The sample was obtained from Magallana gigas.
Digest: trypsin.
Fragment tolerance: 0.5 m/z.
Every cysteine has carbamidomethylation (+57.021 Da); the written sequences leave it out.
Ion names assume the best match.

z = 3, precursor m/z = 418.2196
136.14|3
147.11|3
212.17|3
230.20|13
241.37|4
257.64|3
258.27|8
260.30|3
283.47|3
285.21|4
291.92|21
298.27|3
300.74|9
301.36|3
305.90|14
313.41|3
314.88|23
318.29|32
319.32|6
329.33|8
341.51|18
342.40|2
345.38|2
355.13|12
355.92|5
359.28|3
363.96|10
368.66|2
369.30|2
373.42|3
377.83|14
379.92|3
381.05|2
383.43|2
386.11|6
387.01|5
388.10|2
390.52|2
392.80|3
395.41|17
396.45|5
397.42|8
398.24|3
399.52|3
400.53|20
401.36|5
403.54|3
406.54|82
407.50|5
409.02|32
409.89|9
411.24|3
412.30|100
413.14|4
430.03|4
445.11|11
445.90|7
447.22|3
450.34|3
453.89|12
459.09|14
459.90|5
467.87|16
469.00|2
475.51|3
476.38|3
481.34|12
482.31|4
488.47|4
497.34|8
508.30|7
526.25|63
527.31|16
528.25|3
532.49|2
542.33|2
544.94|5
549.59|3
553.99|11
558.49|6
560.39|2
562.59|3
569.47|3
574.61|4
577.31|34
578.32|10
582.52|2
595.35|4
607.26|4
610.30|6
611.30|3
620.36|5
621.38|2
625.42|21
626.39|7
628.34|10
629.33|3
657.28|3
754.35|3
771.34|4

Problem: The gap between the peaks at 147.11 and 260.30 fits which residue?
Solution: The match is leucine or isoleucine (L/I): gap 113.19, residue mass 113.08.

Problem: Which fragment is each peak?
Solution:
y1: 147.11
y2: 260.30
y4: 526.25
y5: 625.42
y6^2: 363.96
b2: 285.21
b5: 628.34
b5^2: 314.88
b8^2: 497.34
b9^2: 553.99
b5-H2O^2: 305.90
prec-H2O^3: 412.30
y5+i: 626.39
b5+i: 629.33

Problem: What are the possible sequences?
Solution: HFQNTVEHLK
Probability correct: 99%

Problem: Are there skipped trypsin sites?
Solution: No missed sites.

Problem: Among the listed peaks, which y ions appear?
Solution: y1, y2, y4, y5 and y6.